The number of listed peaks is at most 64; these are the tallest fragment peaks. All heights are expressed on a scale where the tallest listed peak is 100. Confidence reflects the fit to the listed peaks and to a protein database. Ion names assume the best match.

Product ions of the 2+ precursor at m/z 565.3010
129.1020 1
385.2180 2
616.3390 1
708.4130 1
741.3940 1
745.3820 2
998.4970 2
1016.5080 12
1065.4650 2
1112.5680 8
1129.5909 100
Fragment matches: no assignments
Sequence: unknown

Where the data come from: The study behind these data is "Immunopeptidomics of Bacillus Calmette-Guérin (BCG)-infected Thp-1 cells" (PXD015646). Protease treatment was omitted before the peptides were measured. Run on Orbitrap Fusion Lumos.